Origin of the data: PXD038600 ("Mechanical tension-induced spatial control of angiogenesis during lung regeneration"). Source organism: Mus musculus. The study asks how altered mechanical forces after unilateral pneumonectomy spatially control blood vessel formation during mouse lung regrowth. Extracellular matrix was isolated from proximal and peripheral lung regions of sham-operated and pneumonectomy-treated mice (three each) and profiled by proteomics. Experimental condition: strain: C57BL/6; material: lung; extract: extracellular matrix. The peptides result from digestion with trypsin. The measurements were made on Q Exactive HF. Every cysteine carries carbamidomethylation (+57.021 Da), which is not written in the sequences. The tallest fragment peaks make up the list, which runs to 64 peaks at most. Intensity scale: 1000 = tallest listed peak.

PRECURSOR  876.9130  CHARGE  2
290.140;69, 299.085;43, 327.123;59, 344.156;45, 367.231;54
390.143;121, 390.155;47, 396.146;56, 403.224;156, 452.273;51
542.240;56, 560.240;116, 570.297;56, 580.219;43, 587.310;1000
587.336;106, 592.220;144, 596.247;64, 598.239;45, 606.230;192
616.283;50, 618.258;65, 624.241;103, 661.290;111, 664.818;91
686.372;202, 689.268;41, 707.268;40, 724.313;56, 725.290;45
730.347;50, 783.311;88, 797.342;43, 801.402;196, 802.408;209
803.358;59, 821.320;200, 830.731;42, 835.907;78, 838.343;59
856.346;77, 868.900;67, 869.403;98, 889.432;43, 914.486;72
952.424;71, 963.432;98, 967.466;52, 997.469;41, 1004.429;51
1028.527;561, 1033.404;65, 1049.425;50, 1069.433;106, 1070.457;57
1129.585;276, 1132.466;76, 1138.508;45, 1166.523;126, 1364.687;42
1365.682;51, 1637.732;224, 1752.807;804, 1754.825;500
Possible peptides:
- GGQM(ox)SFTNLDVPSLDR (very high)
PTMs: oxidation on M4
Molecular formula: C73H117N21O27S
Theoretical neutral mass: 1751.8148 Da
Error: -1.9 ppm
Matched intensity: 58%
Cleavages seen: 9 of 15
Protein match: Laminin subunit alpha-3 (Lama3, Q61789)
Residues: 2771-2786
Observed mass: 1751.811 Da
Peaks accounted for: 290.140 is y2, 390.143 is b4, 403.224 is y3, 560.240 is b6-CH4SO, 570.297 is y5-NH3, 587.310 is y5, 596.247 is a6, 606.230 is b6-H2O, 624.241 is b6, 661.290 is b7-CH4SO, 686.372 is y6, 707.268 is b7-H2O, 725.290 is b7, 801.402 is y7, 821.320 is b8-H2O, 914.486 is y8, 952.424 is b9, 1028.527 is y9, 1049.425 is b10-H2O, 1129.585 is y10, 1138.508 is a11, 1166.523 is b11, 1752.807 is prec